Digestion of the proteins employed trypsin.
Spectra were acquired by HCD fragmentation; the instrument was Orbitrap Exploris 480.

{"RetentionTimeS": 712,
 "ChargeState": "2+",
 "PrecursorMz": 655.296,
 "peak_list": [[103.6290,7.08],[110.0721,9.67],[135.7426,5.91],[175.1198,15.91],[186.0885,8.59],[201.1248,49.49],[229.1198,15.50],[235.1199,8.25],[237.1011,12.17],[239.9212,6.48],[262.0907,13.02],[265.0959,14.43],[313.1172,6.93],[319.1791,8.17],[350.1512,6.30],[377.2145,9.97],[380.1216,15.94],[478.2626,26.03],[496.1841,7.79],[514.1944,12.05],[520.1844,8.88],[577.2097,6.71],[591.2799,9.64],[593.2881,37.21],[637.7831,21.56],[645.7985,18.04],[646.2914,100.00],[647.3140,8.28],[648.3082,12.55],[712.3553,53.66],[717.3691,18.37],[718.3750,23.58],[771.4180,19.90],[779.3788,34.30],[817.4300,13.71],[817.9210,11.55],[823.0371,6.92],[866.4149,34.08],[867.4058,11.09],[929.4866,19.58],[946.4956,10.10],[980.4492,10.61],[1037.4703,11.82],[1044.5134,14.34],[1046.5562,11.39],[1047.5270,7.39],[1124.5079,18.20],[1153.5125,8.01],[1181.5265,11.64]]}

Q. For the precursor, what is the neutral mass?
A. The expression (m/z − 1.00728) × 2 evaluates to 1308.577 Da.

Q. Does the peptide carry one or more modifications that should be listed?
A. The answer is no.

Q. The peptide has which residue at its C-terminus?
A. Arginine (R)

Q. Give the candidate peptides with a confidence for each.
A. QGSGNSWDTTTR [confident]

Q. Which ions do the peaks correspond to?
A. parent-H2O++ 646.2914, y5+ 593.2881, y6+ 779.3788, y7+ 866.4149, y4+ 478.2626, y10+ 1124.5079, y1+ 175.1198, b6-NH3+ 514.1944, y9+ 1037.4703, y11+ 1181.5265, y8+ 980.4492, y3+ 377.2145, b2+ 186.0885, b4-NH3+ 313.1172

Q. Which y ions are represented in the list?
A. y1, y3, y4, y5, y6, y7, y8, y9, y10 and y11.

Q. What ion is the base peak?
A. The ion parent-H2O++ gives the peak at m/z 646.2914; it corresponds to the whole peptide after loss of water.

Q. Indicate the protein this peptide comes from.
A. ATP-grasp family protein (C3Y92_08250, A0A4V0YQR5, Solidesulfovibrio carbinolicus), residues 206 to 217.

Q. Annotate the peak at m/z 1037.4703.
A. m/z 1037.4703 is assigned as y9+, that is, the last 9 residues (GNSWDTTTR), charge 1+.